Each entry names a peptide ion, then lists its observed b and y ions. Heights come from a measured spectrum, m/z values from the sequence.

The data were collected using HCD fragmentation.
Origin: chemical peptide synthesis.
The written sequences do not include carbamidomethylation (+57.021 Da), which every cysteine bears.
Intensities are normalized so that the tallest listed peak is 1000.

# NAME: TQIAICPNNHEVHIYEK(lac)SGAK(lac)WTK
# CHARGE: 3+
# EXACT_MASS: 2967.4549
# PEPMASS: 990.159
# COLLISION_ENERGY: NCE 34
mass/charge	relative abundance	ion
147.113	47	y1
230.114	1000	b2
248.160	88	y2
343.198	346	b3
414.235	200	b4
434.240	156	y3
527.319	29	b5
634.356	102	y4
705.393	25	y5
762.414	64	y6
849.446	103	y7
1036.016	20	y16++
1049.563	55	y8
1141.564	113	y18++
1178.605	41	y9
1278.590	56	b11
1341.668	141	y10
1370.182	141	y22++
1454.753	57	y11
1591.812	83	y12
1690.880	24	y13

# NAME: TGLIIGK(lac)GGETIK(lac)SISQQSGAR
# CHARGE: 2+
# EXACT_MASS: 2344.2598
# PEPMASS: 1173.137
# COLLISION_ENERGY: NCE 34
mass/charge	relative abundance	ion
159.076	86	b2
175.119	141	y1
246.156	16	y2
272.160	1000	b3
303.178	104	y3
385.245	455	b4
390.210	139	y4
498.329	77	b5
518.268	115	y5
555.350	20	b6
646.327	93	y6
733.359	552	y7
755.466	43	b7
812.488	29	b8
846.443	163	y8
933.475	601	y9
998.552	28	b10
1133.591	543	y10
1246.675	199	y11
1347.723	291	y12
1476.765	85	y13
1533.787	221	y14
1590.808	690	y15
1790.924	110	y16
1847.946	439	y17
1961.030	146	y18

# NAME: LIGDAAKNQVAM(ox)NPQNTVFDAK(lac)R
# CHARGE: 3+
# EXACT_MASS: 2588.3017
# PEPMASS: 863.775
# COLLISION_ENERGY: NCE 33
mass/charge	relative abundance	ion
175.119	597	y1
227.175	302	b2
284.197	34	b3
375.235	81	y2
399.224	103	b4
446.272	499	y3
456.251	50	b9++
470.261	82	b5
541.298	168	b6
541.304	168	b11++
561.299	294	y4
708.367	1000	y5
807.436	477	y6
841.420	56	b16++
908.484	411	y7
1010.563	63	b10
1022.527	566	y8
1150.585	46	y9

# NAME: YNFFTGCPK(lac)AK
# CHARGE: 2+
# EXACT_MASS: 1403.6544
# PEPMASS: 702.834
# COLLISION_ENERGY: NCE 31
mass/charge	relative abundance	ion
147.113	96	y1
218.150	71	y2
278.114	1000	b2
366.689	9	y6++
418.266	40	y3
425.182	246	b3
515.319	561	y4
564.281	5	y9++
572.250	20	b4
621.303	1	y10++
673.298	8	b5
675.349	5	y5
732.371	102	y6
890.350	2	b7

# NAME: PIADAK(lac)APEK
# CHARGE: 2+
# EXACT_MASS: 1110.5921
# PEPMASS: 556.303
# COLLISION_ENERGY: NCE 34
mass/charge	relative abundance	ion
147.113	140	y1
211.144	314	b2
276.155	34	y2
282.181	73	b3
370.203	10	b7++
373.208	632	y3
397.208	78	b4
444.245	259	y4
468.245	25	b5
507.777	79	y9++
644.361	89	y5
715.398	191	y6
739.398	29	b7
830.425	220	y7
901.463	1000	y8
1014.547	250	y9

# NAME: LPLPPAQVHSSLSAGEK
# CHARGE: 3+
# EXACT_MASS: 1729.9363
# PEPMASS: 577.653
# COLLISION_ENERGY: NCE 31
mass/charge	relative abundance	ion
147.113	318	y1
211.144	921	b2
324.228	44	b3
333.177	82	y3
421.281	22	b4
458.230	63	y9++
491.246	44	y5
655.839	248	y13++
704.365	1000	y14++
760.907	94	y15++
778.394	44	y8
915.453	92	y9
1040.589	13	b10
1213.617	28	y12
1310.670	32	y13

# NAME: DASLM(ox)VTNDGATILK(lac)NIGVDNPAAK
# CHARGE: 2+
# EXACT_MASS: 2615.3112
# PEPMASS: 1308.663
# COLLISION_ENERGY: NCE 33
mass/charge	relative abundance	ion
147.113	65	y1
187.071	77	b2
218.150	135	y2
274.103	243	b3
289.187	53	y3
386.240	879	y4
387.187	249	b4
500.283	608	y5
534.223	386	b5
615.310	410	y6
633.291	145	b6
714.378	149	y7
734.339	87	b7
771.400	1000	y8
848.382	36	b8
884.484	307	y9
963.409	33	b9
998.527	617	y10
1020.430	44	b10
1198.643	440	y11
1311.727	514	y12
1424.811	206	y13
1525.858	245	y14
1596.896	66	y15
1653.917	125	y16
1768.944	68	y17
1882.987	71	y18
1984.035	101	y19